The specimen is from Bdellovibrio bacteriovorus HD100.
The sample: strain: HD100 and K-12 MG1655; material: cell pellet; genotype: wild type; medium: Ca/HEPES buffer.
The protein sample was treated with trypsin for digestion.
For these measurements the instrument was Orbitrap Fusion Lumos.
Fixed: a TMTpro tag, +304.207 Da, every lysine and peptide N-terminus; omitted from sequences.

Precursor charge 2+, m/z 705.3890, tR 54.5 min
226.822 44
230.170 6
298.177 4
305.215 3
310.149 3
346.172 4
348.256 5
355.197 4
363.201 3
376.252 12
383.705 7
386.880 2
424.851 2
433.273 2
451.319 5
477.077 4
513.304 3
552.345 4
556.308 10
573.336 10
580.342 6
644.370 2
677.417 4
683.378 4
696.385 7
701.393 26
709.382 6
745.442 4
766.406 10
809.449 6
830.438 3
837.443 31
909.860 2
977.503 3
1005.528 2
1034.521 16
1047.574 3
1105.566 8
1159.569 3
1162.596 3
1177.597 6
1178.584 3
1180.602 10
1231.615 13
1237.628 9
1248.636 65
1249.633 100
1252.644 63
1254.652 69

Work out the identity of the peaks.
mz,ion
298.18,int PLS
305.22,cleaved tag
346.17,y3-NH3
348.26,a1
363.20,y3
376.25,b1
433.27,b2
552.35,a3
556.31,y5-NH3
573.34,y5
580.34,b3
644.37,y6
683.38,y7-H2O
696.39,p-H2O(2+)
701.39,y7
709.38,b4
766.41,b5
809.45,a6
830.44,y8
837.44,b6
977.50,y9
1034.52,y10
1047.57,b8

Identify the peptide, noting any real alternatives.
AGFEGAPLSTR (confidence 99%)

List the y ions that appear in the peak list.
y3, y5, y6, y7, y8, y9 and y10.

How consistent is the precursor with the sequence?
The calculated m/z equals 705.3890; accordingly, the error equals -0.1 ppm.